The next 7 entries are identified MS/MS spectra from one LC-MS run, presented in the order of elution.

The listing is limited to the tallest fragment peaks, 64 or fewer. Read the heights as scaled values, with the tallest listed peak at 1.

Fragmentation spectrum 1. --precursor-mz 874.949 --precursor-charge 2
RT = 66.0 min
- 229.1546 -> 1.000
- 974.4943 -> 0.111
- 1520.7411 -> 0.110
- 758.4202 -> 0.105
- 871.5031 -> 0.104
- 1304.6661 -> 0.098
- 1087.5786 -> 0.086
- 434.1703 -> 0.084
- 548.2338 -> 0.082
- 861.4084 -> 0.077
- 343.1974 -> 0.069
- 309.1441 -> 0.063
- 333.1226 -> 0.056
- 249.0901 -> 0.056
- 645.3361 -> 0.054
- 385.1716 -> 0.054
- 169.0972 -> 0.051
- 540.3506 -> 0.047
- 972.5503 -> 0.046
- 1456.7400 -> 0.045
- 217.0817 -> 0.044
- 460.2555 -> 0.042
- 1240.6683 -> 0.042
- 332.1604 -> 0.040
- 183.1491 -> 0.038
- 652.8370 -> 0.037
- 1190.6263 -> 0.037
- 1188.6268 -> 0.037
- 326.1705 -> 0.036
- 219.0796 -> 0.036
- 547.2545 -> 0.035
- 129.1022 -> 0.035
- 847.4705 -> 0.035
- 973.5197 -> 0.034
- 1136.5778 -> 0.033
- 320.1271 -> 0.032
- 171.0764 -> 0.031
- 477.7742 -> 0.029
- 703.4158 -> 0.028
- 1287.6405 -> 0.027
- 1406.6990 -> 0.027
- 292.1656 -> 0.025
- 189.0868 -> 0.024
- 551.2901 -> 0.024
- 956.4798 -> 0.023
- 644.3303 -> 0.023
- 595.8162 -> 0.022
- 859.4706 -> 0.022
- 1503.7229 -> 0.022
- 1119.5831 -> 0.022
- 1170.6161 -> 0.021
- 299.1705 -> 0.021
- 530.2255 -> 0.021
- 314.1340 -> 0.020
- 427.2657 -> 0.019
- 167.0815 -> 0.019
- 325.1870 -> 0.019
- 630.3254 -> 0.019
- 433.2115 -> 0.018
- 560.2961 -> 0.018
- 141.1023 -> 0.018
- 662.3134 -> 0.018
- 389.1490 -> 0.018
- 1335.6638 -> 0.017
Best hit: TDPAYKGQILTM(+15.99)ANPI (confidence 0.99)
Fragment annotation: int PA-28 at 141.10, int PA at 169.10, a2 at 189.09, b2 at 217.08, int M(+15.99)A at 219.08, y2 at 229.15, int TM(+15.99) at 249.09, int YK at 292.17, int GQI at 299.17, b3 at 314.13, int TM(+15.99)A at 320.13, y3-18 at 325.19, y3-17 at 326.17, int PAY at 332.16, int M(+15.99)AN at 333.12, y3 at 343.20, b4 at 385.17, int KGQI at 427.27, int LTM(+15.99)A at 433.21, int TM(+15.99)AN at 434.17, int PAYK at 460.26, b5-18 at 530.23, b5 at 548.23, int PAYKGQ at 645.34, y6 at 662.31, b8 at 861.41, b9-18 at 956.48, b9 at 974.49, b10 at 1087.58, b11-18 at 1170.62, b11 at 1188.63, b12 at 1335.66, b13 at 1406.70, b14-64 at 1456.74, b14-17 at 1503.72, b14 at 1520.74

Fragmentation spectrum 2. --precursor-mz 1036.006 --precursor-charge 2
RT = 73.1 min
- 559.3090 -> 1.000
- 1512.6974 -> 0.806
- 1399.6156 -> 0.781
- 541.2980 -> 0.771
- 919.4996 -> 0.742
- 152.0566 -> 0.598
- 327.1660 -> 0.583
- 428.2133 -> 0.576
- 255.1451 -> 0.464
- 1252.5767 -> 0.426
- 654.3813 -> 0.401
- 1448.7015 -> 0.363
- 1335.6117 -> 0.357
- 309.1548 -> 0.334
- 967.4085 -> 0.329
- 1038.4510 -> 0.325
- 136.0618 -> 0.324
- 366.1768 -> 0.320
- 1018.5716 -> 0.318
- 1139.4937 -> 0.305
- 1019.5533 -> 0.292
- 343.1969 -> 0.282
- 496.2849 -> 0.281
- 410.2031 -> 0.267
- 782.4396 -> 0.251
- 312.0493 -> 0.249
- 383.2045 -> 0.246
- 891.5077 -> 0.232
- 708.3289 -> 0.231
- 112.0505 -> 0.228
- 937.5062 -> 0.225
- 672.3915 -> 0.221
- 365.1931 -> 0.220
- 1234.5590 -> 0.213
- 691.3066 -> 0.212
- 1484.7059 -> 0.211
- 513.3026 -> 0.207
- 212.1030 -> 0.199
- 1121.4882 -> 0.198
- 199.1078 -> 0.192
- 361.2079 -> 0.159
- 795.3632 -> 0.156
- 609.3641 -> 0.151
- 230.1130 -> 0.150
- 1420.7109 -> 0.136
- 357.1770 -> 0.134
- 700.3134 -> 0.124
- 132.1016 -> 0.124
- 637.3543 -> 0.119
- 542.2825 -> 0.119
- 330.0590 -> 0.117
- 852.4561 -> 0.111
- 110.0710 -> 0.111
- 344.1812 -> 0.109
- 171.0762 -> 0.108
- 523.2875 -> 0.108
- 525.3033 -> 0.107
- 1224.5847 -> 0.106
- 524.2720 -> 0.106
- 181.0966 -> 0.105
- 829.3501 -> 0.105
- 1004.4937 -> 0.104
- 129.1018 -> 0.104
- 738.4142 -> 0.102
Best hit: VEDAGVHSGDATLM(+15.99)LPTQTI (confidence 0.99)
Fragment annotation: imm H at 110.07, y1 at 132.10, int PT-18 at 181.10, int PT at 199.11, int TQ-18 at 212.10, int TQ at 230.11, int PTQ-18 at 309.15, int PTQ at 327.17, y3-18 at 343.20, y3-17 at 344.18, y3 at 361.21, int AGVH at 365.19, int PTQT at 428.21, y5-18 at 541.30, y5-17 at 542.28, y5 at 559.31, y6-18 at 654.38, y6 at 672.39, b14-18^2+ at 691.31, b14^2+ at 700.31, b7 at 708.33, b8 at 795.36, b10 at 967.41, b11 at 1038.45, b12-18 at 1121.49, b12 at 1139.49, a13 at 1224.58, b13-18 at 1234.56, b13 at 1252.58, b14-64 at 1335.61, b14 at 1399.62, b15-64 at 1448.70, a15 at 1484.71, b15 at 1512.70

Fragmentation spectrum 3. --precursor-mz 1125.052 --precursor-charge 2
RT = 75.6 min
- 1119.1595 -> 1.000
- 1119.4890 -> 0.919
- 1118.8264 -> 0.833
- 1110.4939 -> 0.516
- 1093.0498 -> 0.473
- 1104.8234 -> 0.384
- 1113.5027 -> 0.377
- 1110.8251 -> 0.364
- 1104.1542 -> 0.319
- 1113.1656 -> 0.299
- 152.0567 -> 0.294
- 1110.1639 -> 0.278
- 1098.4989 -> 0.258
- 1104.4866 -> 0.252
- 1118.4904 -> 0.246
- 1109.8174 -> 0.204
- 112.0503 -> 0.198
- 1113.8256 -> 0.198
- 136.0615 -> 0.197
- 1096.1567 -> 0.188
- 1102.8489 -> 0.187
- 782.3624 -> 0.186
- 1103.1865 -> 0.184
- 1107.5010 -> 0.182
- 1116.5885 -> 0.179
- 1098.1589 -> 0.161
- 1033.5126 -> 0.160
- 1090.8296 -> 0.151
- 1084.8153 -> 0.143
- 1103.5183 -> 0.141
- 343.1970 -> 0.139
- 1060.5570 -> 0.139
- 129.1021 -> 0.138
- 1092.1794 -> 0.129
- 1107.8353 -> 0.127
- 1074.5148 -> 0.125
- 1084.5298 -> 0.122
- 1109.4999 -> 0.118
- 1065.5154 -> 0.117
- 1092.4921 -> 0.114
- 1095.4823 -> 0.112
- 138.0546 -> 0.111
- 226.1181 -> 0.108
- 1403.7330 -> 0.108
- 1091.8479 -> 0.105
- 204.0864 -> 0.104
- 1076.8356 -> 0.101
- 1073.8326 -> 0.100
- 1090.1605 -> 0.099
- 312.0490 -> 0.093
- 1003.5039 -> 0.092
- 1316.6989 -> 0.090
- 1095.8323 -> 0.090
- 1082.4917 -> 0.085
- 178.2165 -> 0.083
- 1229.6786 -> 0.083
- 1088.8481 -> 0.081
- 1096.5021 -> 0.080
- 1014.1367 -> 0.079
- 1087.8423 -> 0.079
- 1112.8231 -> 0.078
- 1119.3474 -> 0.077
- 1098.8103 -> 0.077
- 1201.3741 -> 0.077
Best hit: (-17.03)-QKTGTAEM(+15.99)SSILEERILGADT (confidence 0.90)
Fragment annotation: b8-64 at 782.36, y9 at 1003.50, b20^2+ at 1065.52, precursor-64^2+ at 1093.05, y10 at 1116.59, y11 at 1229.68, y12 at 1316.70, y13 at 1403.73

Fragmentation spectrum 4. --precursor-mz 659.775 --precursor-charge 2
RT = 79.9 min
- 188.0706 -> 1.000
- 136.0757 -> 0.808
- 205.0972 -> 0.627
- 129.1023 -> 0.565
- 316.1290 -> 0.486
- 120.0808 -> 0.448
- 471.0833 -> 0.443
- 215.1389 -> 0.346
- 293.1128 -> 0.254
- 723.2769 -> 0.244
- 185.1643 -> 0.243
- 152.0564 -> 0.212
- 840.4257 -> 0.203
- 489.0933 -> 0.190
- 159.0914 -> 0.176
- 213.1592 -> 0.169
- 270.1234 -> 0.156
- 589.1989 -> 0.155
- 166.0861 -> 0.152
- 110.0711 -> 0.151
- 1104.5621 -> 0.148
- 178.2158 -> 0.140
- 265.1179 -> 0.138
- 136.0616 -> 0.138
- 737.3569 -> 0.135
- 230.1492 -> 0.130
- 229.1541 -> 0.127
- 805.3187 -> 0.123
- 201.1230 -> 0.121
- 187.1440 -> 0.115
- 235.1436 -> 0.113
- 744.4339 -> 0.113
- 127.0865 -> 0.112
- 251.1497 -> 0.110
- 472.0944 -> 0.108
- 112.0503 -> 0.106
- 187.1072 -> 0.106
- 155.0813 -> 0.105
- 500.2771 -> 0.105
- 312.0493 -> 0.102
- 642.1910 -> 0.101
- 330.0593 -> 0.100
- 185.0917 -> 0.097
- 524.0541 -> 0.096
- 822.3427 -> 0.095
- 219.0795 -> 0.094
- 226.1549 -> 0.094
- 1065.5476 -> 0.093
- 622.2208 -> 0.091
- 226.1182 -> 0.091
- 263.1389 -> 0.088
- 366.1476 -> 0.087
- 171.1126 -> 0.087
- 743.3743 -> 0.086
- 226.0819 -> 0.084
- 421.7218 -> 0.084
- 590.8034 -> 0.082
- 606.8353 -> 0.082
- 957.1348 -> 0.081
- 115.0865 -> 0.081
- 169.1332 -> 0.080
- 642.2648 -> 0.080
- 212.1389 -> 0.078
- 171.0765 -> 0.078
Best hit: M(+15.99)AFQNDVYEW (confidence 0.99)
Fragment annotation: imm F at 120.08, imm Y at 136.08, b2-64 at 155.08, imm W at 159.09, y1 at 205.10, b2 at 219.08, y2-18 at 316.13, b3 at 366.15, b6 at 723.28, b7-17 at 805.32, b7 at 822.34

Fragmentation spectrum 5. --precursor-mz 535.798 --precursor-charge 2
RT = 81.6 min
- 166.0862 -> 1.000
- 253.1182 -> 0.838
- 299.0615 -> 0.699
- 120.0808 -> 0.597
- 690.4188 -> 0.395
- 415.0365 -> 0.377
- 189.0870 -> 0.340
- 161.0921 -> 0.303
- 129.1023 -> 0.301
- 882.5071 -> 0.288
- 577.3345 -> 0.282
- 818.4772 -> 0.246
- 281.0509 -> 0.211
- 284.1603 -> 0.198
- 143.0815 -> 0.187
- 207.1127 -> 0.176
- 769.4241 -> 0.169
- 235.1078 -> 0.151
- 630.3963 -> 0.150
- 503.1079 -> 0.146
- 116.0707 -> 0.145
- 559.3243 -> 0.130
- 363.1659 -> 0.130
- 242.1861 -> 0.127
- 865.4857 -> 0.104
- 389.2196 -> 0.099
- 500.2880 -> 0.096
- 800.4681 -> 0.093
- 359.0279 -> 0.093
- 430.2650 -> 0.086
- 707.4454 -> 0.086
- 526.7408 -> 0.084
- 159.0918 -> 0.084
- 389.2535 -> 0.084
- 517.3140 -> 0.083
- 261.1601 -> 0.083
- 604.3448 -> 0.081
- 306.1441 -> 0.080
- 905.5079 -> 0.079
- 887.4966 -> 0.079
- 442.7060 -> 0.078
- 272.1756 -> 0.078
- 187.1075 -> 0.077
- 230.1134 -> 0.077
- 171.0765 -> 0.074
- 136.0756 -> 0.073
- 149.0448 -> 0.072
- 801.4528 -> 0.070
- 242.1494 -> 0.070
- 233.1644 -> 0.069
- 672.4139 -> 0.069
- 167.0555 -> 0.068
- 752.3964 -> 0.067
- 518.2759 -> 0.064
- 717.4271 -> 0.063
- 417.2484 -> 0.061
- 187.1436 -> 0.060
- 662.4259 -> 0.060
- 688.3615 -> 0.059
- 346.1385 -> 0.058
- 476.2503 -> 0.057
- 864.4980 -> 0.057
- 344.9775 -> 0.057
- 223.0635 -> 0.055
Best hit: STLKFLQSF (confidence 0.99)
Fragment annotation: imm F at 120.08, a2 at 161.09, y1 at 166.09, b2-18 at 171.08, b2 at 189.09, int FL-28 at 233.16, y2-18 at 235.11, int LQ at 242.15, int LK at 242.19, y2 at 253.12, int FL at 261.16, b3-18 at 284.16, y3-18 at 363.17, int FLQ at 389.22, int LKF at 389.25, b4 at 430.27, y4-18 at 476.25, int KFLQ at 517.31, b5-18 at 559.32, b5 at 577.33, a6 at 662.43, b6-18 at 672.41, b6 at 690.42, y6-17 at 752.40, y6 at 769.42, b7-18 at 800.47, b7-17 at 801.45, b7 at 818.48, y7-18 at 864.50, y7-17 at 865.49, y7 at 882.51, b8-18 at 887.50, b8 at 905.51

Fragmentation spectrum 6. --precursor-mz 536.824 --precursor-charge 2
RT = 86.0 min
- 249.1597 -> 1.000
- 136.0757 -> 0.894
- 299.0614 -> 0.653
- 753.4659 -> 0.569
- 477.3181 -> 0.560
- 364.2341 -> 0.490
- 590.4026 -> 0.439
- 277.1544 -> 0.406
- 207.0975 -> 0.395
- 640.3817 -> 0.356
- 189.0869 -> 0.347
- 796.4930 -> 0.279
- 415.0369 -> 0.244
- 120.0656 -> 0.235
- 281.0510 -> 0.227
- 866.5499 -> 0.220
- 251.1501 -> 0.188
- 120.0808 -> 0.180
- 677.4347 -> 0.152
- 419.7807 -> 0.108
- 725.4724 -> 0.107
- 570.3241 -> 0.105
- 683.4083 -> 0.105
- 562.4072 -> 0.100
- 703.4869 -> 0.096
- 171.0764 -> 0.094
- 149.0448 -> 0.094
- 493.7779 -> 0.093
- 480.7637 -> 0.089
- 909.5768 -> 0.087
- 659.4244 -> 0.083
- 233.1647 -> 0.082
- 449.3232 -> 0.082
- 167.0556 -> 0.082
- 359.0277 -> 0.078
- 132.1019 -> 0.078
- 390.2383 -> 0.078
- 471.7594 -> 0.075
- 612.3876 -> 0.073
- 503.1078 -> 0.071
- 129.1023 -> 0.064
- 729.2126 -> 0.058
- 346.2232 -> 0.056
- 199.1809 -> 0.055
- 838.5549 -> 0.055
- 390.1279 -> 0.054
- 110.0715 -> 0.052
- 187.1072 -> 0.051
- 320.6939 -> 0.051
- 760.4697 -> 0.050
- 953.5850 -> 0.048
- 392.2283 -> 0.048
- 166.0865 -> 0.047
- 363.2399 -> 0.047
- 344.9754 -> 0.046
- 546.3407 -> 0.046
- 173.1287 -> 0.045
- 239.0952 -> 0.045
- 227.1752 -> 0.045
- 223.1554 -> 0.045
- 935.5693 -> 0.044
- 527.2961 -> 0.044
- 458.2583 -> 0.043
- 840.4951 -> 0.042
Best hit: YLILHLIST (confidence 0.99)
Fragment annotation: imm H at 110.07, y1 at 120.07, imm Y at 136.08, y2-18 at 189.09, int LI-28 at 199.18, y2 at 207.10, int LH-28 at 223.16, int LI at 227.18, a2 at 249.16, int LH at 251.15, b2 at 277.15, b5^2+ at 320.69, int ILH at 364.23, b3 at 390.24, int LILH at 477.32, y5 at 570.32, a5 at 612.39, b5 at 640.38, y6 at 683.41, a6 at 725.47, b6 at 753.47, y7 at 796.49, a7 at 838.55, b7 at 866.55, y8 at 909.58, b8-18 at 935.57, b8 at 953.59

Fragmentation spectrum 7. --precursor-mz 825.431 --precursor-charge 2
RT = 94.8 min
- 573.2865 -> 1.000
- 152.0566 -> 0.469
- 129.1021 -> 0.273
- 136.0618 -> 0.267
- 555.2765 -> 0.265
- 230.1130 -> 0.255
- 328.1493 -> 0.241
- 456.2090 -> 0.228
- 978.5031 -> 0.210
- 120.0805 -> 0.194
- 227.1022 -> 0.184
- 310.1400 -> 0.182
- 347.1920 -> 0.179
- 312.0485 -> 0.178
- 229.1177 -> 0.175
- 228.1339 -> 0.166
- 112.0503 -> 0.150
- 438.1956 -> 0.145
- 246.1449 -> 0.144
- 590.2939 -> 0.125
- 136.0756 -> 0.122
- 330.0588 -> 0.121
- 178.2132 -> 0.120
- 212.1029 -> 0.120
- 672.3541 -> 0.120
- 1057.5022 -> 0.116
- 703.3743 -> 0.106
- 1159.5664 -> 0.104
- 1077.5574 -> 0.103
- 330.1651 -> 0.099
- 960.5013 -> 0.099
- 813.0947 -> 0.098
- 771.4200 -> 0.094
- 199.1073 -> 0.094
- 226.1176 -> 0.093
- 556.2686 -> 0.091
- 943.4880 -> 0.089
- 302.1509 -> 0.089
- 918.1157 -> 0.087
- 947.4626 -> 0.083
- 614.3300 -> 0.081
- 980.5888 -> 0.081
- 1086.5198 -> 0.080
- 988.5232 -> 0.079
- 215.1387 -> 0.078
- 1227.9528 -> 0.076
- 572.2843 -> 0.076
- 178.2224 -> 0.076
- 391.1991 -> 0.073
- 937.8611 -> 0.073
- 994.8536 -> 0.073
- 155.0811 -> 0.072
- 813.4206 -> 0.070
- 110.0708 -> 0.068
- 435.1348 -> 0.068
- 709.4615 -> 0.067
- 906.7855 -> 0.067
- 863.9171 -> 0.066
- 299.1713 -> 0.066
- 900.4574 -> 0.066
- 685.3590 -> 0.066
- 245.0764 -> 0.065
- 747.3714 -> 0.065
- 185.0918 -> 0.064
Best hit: ATFAQALQFVPETQV (confidence 0.99)
Fragment annotation: imm F at 120.08, b2-18 at 155.08, y2-18 at 228.13, y2-17 at 229.12, y2 at 246.14, b3-18 at 302.15, int PET-18 at 310.14, int PET at 328.15, y3-17 at 330.17, y3 at 347.19, b4 at 391.20, int PETQ at 456.21, y5-18 at 555.28, b6-18 at 572.28, y5 at 573.29, b6 at 590.29, y6 at 672.35, b7-18 at 685.36, b7 at 703.37, b8-18 at 813.42, b9-18 at 960.50, b9 at 978.50

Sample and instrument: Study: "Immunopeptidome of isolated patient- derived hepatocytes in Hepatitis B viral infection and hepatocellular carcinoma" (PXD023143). Organism of origin: Homo sapiens. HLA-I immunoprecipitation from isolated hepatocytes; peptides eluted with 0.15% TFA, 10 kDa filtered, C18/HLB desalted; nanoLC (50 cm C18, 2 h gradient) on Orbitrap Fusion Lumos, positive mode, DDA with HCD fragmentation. Conditions of this sample: extract: HLA-I bound peptides (immunoprecipitation). These are peptides measured without any protease digest. Fragment spectra were generated by HCD and measured on Orbitrap Fusion Lumos.